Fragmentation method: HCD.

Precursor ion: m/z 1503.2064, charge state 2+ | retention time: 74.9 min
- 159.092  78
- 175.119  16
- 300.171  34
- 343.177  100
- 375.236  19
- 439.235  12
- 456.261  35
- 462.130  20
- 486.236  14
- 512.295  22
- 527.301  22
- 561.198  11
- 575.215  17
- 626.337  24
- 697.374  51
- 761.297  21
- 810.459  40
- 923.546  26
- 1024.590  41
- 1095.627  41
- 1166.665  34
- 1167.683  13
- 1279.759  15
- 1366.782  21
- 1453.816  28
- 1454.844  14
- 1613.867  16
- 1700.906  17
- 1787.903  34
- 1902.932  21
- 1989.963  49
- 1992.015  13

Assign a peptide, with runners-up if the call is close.
(carb)-LWLADC(cam)DVSDSSC(cam)SSLAATLLANHSLR - 99%

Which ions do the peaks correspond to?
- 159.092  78 immonium W
- 175.119  16 y1
- 300.171  34 int WL
- 343.177  100 b2
- 375.236  19 y3
- 439.235  12 unknown
- 456.261  35 b3
- 462.130  20 int ADC(cam)D
- 486.236  14 int WLAD
- 512.295  22 y4
- 527.301  22 b4
- 561.198  11 unknown
- 575.215  17 unknown
- 626.337  24 y5
- 697.374  51 y6
- 761.297  21 unknown
- 810.459  40 y7
- 923.546  26 y8
- 1024.590  41 y9
- 1095.627  41 y10
- 1166.665  34 y11
- 1167.683  13 unknown
- 1279.759  15 y12
- 1366.782  21 y13
- 1453.816  28 y14
- 1454.844  14 unknown
- 1613.867  16 unknown
- 1700.906  17 unknown
- 1787.903  34 y17
- 1902.932  21 y18
- 1989.963  49 y19
- 1992.015  13 unknown

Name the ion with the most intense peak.
The peak at m/z 343.177 comes from b2, that is, the first 2 residues (LW), charge 1+.

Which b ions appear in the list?
b2, b3 and b4.